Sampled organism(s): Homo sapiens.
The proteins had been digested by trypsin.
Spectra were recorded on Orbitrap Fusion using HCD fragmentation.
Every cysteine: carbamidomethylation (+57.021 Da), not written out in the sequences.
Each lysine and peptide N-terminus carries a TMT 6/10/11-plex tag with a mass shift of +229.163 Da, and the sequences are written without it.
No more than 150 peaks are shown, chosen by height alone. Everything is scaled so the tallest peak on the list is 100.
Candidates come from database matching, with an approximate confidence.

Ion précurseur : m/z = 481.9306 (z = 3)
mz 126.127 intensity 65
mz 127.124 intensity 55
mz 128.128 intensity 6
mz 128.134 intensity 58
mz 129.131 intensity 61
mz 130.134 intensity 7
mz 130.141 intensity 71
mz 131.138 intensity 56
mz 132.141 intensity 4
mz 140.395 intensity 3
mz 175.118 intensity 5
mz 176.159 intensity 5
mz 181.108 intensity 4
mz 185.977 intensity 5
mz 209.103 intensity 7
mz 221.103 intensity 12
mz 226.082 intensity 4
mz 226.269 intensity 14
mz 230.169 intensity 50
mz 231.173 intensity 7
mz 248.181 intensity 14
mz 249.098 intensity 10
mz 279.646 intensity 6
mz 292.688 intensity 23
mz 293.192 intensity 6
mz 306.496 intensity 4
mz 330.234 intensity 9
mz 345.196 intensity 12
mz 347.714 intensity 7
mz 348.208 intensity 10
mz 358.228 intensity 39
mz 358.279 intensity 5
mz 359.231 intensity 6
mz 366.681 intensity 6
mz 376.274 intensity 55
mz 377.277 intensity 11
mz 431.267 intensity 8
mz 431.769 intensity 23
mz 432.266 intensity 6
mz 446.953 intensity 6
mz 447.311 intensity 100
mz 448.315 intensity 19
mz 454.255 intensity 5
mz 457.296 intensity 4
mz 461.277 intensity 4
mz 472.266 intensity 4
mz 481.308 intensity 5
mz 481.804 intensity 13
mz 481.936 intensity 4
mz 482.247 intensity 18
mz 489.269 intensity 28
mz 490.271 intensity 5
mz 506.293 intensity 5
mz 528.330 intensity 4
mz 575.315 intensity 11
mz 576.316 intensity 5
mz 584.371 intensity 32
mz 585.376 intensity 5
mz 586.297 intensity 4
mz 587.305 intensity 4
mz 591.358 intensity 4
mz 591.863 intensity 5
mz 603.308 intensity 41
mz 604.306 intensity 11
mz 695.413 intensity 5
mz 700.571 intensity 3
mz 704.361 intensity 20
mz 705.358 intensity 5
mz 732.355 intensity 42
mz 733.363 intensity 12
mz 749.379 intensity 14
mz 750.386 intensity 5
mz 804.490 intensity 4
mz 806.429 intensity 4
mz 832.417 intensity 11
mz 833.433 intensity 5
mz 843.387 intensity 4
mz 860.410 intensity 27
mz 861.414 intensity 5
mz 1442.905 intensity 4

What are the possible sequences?
QMNEQHAK, confident

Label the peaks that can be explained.
y1 376.274 | y2 447.311 | y3 584.371 | y3 2+ 292.688 | b1 358.228 | b2 489.269 | b3 603.308 | b4 732.355 | b5 860.410 | y4-NH3 2+ 348.208 | b5-NH3 843.387 | a1 330.234 | a2 461.277 | a3 575.315 | a4 704.361 | a5 832.417 | internal-HA-CO 181.108 | internal-HA 209.103 | whole tag 230.169 | reporter 126.127 | reporter 127.124 | reporter 128.128 | reporter 128.134 | reporter 129.131 | reporter 130.134 | reporter 130.141 | reporter 131.138 | reporter M+1 132.141 | whole tag M+1 231.173 | y3 2+ M+1 293.192 | b1 M+1 359.231 | y1 M+1 377.277 | y2 M+1 448.315 | b2 M+1 490.271 | a3 M+1 576.316 | y3 M+1 585.376 | b3 M+1 604.306 | a4 M+1 705.358 | b4 M+1 733.363 | b5 M+1 861.414

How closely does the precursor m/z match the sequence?
The computed m/z is 481.9308; the error is therefore -0.4 ppm.

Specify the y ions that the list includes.
y1, y2 and y3.

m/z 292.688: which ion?
m/z: 292.688 | Ion: y3 2+ | Description: the last 3 residues (HAK), charge 2+